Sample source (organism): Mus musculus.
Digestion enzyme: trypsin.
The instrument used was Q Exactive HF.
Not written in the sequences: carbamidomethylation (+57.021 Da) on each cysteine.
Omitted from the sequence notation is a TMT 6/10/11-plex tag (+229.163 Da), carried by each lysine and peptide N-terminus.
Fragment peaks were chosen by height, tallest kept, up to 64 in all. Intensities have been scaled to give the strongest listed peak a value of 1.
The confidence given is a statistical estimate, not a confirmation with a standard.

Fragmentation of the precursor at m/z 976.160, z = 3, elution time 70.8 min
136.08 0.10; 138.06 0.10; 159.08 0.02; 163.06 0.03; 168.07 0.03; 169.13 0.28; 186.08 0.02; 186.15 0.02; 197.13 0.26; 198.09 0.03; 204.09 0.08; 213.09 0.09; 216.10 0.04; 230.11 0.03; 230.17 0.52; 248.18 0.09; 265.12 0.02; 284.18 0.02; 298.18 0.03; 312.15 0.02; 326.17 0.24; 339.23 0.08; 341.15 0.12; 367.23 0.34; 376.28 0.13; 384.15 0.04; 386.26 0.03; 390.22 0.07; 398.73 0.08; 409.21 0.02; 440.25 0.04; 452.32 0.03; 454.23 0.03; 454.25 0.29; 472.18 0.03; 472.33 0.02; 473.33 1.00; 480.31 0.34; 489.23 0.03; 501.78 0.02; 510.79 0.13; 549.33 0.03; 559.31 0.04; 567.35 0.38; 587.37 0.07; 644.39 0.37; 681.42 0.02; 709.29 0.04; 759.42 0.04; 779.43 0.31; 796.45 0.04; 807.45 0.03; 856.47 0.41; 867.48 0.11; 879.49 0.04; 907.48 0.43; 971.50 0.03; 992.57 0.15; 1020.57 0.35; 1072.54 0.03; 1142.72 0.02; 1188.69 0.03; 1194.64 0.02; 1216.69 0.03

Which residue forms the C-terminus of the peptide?
K (lysine).

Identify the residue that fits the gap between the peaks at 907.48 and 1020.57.
Observed difference: 113.09. Matching residue: leucine or isoleucine (L/I). Residue mass: 113.08.

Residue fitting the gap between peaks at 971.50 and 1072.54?
Difference 101.04, in line with threonine (T) (residue mass 101.05).

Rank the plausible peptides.
HISPDQLPVEYGGTMTDPDGNPK
Certainty: almost certain, 99%

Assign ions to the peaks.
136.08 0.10 imm Y; 138.06 0.10 ?; 159.08 0.02 internal GT; 163.06 0.03 ?; 168.07 0.03 ?; 169.13 0.28 internal PV-CO; 186.08 0.02 ?; 186.15 0.02 ?; 197.13 0.26 internal PV; 198.09 0.03 internal GGT-H2O; 204.09 0.08 ?; 213.09 0.09 internal PD; 216.10 0.04 internal GGT; 230.11 0.03 ?; 230.17 0.52 cleaved tag; 248.18 0.09 ?; 265.12 0.02 ?; 284.18 0.02 b3²⁺; 298.18 0.03 internal ISP; 312.15 0.02 ?; 326.17 0.24 internal PVE; 339.23 0.08 a1; 341.15 0.12 internal PDQ; 367.23 0.34 b1; 376.28 0.13 y1; 384.15 0.04 internal PDGN; 386.26 0.03 ?; 390.22 0.07 b5²⁺; 398.73 0.08 ?; 409.21 0.02 ?; 440.25 0.04 ?; 452.32 0.03 a2; 454.23 0.03 internal PDQL; 454.25 0.29 b6²⁺; 472.18 0.03 ?; 472.33 0.02 ?; 473.33 1.00 y2; 480.31 0.34 b2; 489.23 0.03 internal PVEY; 501.78 0.02 b7-H2O²⁺; 510.79 0.13 b7²⁺; 549.33 0.03 b3-H2O; 559.31 0.04 b8²⁺; 567.35 0.38 b3; 587.37 0.07 y3; 644.39 0.37 y4; 681.42 0.02 ?; 709.29 0.04 ?; 759.42 0.04 y5; 779.43 0.31 b5; 796.45 0.04 ?; 807.45 0.03 ?; 856.47 0.41 y6; 867.48 0.11 ?; 879.49 0.04 a6; 907.48 0.43 b6; 971.50 0.03 y7; 992.57 0.15 a7; 1020.57 0.35 b7; 1072.54 0.03 y8; 1142.72 0.02 ?; 1188.69 0.03 a9; 1194.64 0.02 ?; 1216.69 0.03 b9

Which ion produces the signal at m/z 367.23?
Identity of m/z 367.23: b1 - the first residue (H), charge 1+.

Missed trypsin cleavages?
No missed cleavages.

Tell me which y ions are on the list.
y1, y2, y3, y4, y5, y6, y7 and y8.

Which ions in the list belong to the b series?
b1, b2, b3, b5, b6, b7, b8 and b9.